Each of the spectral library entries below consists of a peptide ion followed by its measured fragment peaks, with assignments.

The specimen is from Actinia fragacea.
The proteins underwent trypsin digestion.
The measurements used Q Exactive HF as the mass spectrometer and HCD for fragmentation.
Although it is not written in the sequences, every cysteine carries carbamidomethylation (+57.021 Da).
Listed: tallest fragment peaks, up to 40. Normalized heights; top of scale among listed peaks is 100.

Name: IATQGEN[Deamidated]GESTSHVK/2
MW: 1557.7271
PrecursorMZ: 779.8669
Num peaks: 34
119.081 11
129.102 11 y1-H2O
139.982 10
140.046 11
152.195 11
157.133 19 a2
158.092 12
185.127 41 b2
186.914 10
210.850 30
210.863 20
215.536 11
224.504 11
230.112 25 internal TQ
285.191 12
286.175 13 b3
303.790 12
462.125 11
520.008 11
590.282 11
616.144 11
628.769 26 y12-NH3++
658.351 18 y6
687.803 26 y13++
714.319 21 y14-H2O++
715.366 23
770.858 16 prec-H2O++
844.408 38 y8
959.438 68 y9
1042.326 13
1088.474 13 y10
1145.503 100 y11
1263.939 15
1273.562 12 y12
Reliability: secure, 99%